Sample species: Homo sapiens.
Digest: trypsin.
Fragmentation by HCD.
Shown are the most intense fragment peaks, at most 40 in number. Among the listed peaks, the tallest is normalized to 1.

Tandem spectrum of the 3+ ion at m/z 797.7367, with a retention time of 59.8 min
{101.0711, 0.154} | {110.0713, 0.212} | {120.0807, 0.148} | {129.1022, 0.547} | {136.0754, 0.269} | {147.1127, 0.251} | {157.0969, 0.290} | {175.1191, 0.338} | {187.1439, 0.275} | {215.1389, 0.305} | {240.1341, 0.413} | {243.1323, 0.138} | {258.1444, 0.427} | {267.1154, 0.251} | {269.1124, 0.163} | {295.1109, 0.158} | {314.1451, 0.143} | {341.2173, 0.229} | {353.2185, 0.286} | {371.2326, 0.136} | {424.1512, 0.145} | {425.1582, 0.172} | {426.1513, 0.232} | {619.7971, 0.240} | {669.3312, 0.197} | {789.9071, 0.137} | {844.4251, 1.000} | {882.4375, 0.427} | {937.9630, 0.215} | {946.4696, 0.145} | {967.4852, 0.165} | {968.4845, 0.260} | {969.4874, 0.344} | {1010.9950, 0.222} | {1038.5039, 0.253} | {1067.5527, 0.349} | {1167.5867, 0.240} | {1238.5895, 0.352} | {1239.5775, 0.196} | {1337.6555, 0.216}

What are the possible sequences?
#1 [Carbamyl]-LTLEQGQQLVAEGHPGASQASAR, probability 0.99

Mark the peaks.
844.4251 [y9], 129.1022 [a1], 882.4375 [y18++], 258.1444 [b2], 240.1341 [b2-H2O], 1238.5895 [y13], 175.1191 [y1], 215.1389 [internal TL], 157.0969 [b1], 353.2185 [b3-H2O], 187.1439 [internal TL-CO], 1038.5039 [y11], 619.7971 [y13++], 341.2173 [internal QLV], 1010.9950 [y20++], 1337.6555 [y14], 937.9630 [y19-NH3++], 110.0713 [immonium H], 669.3312 [y14++], 101.0711 [immonium Q], 946.4696 [y19++], 314.1451 [internal QGQ], 243.1323 [internal LE], 789.9071 [y16++], 371.2326 [b3]

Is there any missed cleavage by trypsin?
There are none.

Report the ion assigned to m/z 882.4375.
Peak at m/z 882.4375, assigned y18++: the last 18 residues (GQQLVAEGHPGASQASAR), charge 2+.

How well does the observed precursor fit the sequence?
Theoretical m/z 797.7386; mass error -2.3 ppm.